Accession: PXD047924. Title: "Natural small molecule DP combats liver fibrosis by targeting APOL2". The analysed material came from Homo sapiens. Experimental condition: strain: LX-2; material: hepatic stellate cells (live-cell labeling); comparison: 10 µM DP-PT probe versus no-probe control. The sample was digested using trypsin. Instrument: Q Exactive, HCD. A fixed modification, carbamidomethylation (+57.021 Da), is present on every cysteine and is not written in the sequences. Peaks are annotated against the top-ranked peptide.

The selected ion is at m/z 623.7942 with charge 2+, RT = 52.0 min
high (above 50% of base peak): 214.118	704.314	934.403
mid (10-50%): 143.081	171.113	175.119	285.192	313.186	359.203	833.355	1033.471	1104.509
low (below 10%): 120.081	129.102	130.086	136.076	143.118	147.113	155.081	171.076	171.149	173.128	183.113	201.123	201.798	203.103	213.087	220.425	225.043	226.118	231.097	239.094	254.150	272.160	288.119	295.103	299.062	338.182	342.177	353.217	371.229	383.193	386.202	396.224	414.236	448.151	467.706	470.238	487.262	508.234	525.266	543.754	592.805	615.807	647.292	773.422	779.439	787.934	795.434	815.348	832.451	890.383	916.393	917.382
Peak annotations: 175.119 y1 +R, 359.203 y3 +PS, 487.262 y4 +Q, 647.292 y5 +C, 704.314 y6 +G, 833.355 y7 +E, 934.403 y8 +T, 467.706 y8++, 1033.471 y9 +V, 1104.509 y10 +A, 143.081 b1 +[Carbamyl]-V, 214.118 b2 +A, 313.186 b3 +V, 414.236 b4 +T, 342.177 y3-NH3, 470.238 y4-NH3, 815.348 y7-H2O, 916.393 y8-H2O, 917.382 y8-NH3, 508.234 y9-H2O++, 543.754 y10-H2O++, 396.224 b4-H2O, 525.266 b5-H2O, 285.192 a3, 143.118 internal AV-CO, 171.113 internal AV, 173.128 internal VT-CO, 183.113 internal VT-H2O, 201.123 internal VT, 203.103 internal TE-CO, 213.087 internal TE-H2O, 226.118 internal QP, 231.097 internal TE, 254.150 internal AVT-H2O, 272.160 internal AVT, 288.119 internal TEG, 448.151 internal TEGC
Peptide call: [Carbamyl]-VAVTEGCQPSR (prob. 90%)
Modifications: carbamylation on the N-terminus; Formula: C49H83N17O19S; Theoretical neutral mass: 1245.5772 Da; Mass error: -2.7 ppm; Intensity explained: 89%; Cleavages seen: 9 of 10; Protein match: Filamin-B (FLNB, O75369); Precursor neutral mass: 1245.574 Da; Stretches of unproven order: P9-S10